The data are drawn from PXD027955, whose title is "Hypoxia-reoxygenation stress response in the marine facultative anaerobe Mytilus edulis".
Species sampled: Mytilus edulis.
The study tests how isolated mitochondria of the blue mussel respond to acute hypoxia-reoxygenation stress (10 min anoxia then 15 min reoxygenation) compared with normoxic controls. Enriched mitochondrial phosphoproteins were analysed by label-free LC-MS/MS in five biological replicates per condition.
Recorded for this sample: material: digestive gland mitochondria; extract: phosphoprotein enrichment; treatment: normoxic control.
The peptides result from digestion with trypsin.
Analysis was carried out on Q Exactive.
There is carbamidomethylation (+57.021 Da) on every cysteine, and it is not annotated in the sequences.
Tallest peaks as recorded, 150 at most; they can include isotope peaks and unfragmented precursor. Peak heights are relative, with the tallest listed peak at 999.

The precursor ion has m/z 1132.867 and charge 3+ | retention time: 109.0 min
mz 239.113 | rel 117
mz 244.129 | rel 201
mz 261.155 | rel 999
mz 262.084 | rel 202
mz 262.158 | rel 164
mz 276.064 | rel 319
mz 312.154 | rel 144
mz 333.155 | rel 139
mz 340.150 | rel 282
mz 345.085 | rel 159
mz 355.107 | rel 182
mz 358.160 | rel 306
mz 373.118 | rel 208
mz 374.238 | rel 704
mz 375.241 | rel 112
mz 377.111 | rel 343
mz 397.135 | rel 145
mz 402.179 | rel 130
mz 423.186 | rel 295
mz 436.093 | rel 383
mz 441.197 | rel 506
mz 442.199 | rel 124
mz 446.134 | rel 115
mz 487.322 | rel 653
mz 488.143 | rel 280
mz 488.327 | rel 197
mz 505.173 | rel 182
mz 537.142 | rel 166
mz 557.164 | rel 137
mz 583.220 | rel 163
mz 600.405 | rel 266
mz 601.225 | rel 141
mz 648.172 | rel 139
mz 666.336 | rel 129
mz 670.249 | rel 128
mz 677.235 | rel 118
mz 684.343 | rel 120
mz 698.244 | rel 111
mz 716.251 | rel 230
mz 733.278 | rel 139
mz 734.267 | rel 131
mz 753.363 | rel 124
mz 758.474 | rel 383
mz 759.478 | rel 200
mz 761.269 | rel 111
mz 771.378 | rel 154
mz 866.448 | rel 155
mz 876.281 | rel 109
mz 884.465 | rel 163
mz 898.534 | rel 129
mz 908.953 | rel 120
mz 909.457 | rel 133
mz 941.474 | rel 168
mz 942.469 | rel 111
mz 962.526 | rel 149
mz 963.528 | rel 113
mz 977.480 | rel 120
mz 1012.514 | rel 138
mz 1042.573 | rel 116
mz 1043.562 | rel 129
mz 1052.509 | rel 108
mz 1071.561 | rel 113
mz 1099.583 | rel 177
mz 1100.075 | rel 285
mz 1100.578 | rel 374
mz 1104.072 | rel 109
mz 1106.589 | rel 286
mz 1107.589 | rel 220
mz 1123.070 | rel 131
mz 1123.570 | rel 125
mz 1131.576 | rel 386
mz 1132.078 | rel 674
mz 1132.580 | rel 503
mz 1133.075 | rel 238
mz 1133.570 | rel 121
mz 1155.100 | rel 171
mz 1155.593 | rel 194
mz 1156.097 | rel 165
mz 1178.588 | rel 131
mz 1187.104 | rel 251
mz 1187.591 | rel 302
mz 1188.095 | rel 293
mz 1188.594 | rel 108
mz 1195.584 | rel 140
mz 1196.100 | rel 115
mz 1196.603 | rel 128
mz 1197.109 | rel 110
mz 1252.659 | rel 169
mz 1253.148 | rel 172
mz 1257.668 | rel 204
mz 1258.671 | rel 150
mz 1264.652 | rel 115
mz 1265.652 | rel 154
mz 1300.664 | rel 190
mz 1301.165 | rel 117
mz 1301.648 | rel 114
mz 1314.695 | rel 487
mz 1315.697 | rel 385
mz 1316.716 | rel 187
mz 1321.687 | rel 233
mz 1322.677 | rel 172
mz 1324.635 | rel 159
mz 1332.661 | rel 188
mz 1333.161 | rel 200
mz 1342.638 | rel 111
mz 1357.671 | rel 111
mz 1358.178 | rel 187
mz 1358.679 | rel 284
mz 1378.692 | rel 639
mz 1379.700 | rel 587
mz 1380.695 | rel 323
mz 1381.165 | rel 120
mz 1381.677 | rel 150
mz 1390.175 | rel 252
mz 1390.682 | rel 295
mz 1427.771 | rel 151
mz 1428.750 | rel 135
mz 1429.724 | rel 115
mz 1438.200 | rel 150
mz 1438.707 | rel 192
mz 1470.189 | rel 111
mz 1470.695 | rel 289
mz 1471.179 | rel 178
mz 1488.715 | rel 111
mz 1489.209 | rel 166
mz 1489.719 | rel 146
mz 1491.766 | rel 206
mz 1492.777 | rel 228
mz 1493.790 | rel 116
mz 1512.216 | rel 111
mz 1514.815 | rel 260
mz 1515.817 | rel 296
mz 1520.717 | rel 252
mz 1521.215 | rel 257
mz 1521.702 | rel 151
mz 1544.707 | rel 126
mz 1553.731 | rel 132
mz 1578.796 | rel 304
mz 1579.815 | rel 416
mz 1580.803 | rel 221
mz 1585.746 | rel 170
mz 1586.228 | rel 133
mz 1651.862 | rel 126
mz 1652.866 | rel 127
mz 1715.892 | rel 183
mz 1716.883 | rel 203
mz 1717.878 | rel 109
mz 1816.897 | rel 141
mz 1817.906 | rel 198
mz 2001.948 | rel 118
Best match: EVETCDCLQGFQLTHSLGGGTGSGM[+15.9949]GTLLINK
Reliability: 99%
Elemental formula: C141H230N40O51S3
Theoretical neutral mass: 3395.5796 Da
Share of listed intensity explained: 48%
Protein's organism: Mytilus edulis
Precursor neutral mass: 3395.579 Da
Peak labels: 261.155 y2, 374.238 y3, 487.322 y4, 1378.692 y15, 1379.700 y15 13C, 441.197 b4-H2O, 1314.695 y15-CH4SO, 1315.697 y15-CH4SO 13C, 436.093 CDC internal, 758.474 y7, 377.111 TCD internal, 1380.695 y15 13C2, 358.160 b3, 1578.796 y17, 1515.817 y17-CH4SO 13C, 1106.589 y11, 340.150 b3-H2O, 600.405 y5, 1514.815 y17-CH4SO, 1187.104 y24-NH3 2+, 1321.687 y14, 716.251 b6-H2O, 1492.777 y16 13C, 1107.589 y11 13C, 1491.766 y16, 1257.668 y14-CH4SO, 1716.883 y18 13C, 262.084 GM[+15.9949]G internal, 244.129 y2-NH3, 759.478 y7 13C, 1817.906 y19 13C, 488.327 y4 13C, 1715.892 y18, 537.142 TCDC internal, 262.158 y2 13C, 1265.652 y13 13C, 1427.771 y16-CH4SO, 1258.671 y14-CH4SO 13C, 1381.677 y27-NH3 2+ 13C, 962.526 y9, 1816.897 y19, 601.225 b5-H2O, 1195.584 y24 2+, 333.155 QGF internal, 909.457 y19 2+ 13C, 1123.070 y23-NH3 2+, 734.267 b6, 402.179 CLQ internal, 898.534 y9-CH4SO, 1652.866 y18-CH4SO 13C, 1651.862 y18-CH4SO, 1123.570 y23-NH3 2+ 13C, 442.199 b4-H2O 13C, 908.953 y19 2+, 1381.165 y27-NH3 2+, 1493.790 y16 13C2, 1264.652 y13, 963.528 y9 13C, 375.241 y3 13C, 1717.878 y18 13C2, 876.281 b7-H2O